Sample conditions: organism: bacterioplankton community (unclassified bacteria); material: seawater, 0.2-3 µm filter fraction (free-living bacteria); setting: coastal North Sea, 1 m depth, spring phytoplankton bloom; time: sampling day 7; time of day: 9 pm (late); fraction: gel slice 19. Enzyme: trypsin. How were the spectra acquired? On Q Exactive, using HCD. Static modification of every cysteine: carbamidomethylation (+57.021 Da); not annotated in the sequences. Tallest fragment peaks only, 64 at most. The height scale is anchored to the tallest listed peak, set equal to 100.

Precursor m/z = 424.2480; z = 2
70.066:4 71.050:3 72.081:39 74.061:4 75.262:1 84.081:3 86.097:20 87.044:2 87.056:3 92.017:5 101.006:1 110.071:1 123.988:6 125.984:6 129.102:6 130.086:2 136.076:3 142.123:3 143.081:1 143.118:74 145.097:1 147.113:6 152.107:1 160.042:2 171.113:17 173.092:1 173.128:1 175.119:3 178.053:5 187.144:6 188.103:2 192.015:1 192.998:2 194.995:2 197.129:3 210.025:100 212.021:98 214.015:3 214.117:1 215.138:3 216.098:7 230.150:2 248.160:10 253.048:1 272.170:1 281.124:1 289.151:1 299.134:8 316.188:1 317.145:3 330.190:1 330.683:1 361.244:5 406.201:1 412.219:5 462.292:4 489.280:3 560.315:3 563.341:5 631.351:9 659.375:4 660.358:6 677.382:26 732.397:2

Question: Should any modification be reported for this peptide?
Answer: Negative.

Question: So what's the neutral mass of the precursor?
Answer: By the relation M = (m/z − 1.00728) × 2, M is 846.481 Da.

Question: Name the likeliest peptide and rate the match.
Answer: AVNTTITK
Confidence in the match: firm

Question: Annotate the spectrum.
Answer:
  143.12 a2
  72.08 imm(V)
  677.38 y6
  86.10 imm(L/I)
  171.11 b2
  248.16 y2
  299.13 NTT-18 internal
  129.10 y1-18
  660.36 y6-17
  147.11 y1
  563.34 y5
  361.24 y3
  74.06 imm(T)
  462.29 y4
  659.38 y6-18
  87.06 imm(N)
  84.08 imm(K-17)
  317.15 NTT internal
  130.09 y1-17
  230.15 y2-18
  330.68 y6-17^2
  316.19 TTI internal
  330.19 y6-18^2

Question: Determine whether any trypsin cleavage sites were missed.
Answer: Zero.

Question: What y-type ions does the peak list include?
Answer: y1, y2, y3, y4, y5 and y6.